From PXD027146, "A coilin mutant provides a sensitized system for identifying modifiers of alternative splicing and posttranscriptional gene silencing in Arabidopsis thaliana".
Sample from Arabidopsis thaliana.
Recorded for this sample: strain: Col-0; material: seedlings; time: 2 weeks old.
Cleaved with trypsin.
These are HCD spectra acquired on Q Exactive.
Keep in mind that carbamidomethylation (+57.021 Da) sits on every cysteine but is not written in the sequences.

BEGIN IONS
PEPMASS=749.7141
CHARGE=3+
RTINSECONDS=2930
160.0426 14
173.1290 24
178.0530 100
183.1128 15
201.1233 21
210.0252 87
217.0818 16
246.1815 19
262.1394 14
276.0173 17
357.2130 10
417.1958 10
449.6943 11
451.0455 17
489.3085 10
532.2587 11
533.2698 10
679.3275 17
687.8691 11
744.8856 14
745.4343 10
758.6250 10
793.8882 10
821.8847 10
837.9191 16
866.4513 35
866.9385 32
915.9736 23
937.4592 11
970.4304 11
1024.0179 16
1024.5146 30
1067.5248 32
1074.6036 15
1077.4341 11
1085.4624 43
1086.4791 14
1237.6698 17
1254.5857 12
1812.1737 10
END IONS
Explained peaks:
ion	m/z
y14 2+	866.4513
y18 2+	1067.5248
y17 2+ isotope	1024.5146
a2	173.1290
y15 2+	915.9736
b2	201.1233
y2	246.1815
y10	1237.6698
y13 2+	837.9191
y17 2+	1024.0179
y9	1074.6036
b2-H2O	183.1128
y12 2+	744.8856
y11 2+	687.8691
y3-H2O	357.2130
b4	417.1958
y6	745.4343
Candidates, best first: {"LSSEVGWNHYDTIKELEVK": "99%"}
PTMs: none | Share of listed intensity explained: 39% | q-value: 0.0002 | Neutral mass: 2246.120 Da